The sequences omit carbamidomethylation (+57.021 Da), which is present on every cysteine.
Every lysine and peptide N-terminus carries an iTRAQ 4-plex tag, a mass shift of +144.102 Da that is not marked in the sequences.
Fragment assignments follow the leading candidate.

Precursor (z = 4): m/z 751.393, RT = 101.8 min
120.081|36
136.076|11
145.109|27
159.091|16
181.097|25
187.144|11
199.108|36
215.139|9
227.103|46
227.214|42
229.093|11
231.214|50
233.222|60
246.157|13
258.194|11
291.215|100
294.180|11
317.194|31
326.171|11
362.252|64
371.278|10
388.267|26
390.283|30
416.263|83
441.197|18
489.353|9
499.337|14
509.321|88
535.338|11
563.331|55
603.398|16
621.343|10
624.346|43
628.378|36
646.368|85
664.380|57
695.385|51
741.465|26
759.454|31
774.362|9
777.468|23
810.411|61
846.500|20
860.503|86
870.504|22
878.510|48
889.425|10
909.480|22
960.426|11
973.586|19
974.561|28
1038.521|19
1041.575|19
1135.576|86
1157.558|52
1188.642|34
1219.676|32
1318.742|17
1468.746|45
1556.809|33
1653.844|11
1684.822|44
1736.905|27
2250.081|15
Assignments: y(1)+ = 291.215, y(2)+ = 362.252, y(3)+ = 509.321, y(4)+ = 624.346, y(5)+ = 695.385, y(6)+ = 810.411, y(7)+ = 909.480, y(8)+ = 1038.521, y(9)+ = 1135.576, y(14)+ = 1684.822, b(1)+ = 246.157, b(2)+ = 317.194, b(3)+ = 416.263, b(4)+ = 563.331, b(5)+ = 664.380, b(6)+ = 777.468, b(7)+ = 878.510, b(10)+ = 1219.676, b(11)+ = 1318.742, b(13)+ = 1556.809, b(14)+ = 1653.844, b(5)-H2O+ = 646.368, b(6)-H2O+ = 759.454, b(7)-H2O+ = 860.503, b(8)-H2O+ = 973.586, b(15)-H2O+ = 1736.905, a(3)+ = 388.267, a(4)+ = 535.338, int. PT-H2O = 181.097, int. TI-CO = 187.144, int. PT = 199.108, int. TI = 215.139, int. PE = 227.103, int. NN = 229.093, int. PEV = 326.171, int. PEVD = 441.197, Imm-F = 120.081, whole tag = 145.109
Leading candidate: TAVFTITLNNVSEPTLPEVDADFAK + a sodium ion in place of a proton (+21.982 Da) (site open)
Estimated confidence: 0.90
Alternatives: none close
Observed mass: 3001.543 Da

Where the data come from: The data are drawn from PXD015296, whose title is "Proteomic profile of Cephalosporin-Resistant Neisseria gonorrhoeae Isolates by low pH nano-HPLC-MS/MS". The sample is from Neisseria gonorrhoeae. Sample conditions: material: cells; medium: GC agar; time: 20 h growth; extract: whole-cell lysate, tryptic peptides; itraq channels: reference strain ATCC 49226 (114) and three cephalosporin-resistant clinical isolates (115, 116, 117). The digestion used trypsin. The instrument in this experiment was Q Exactive.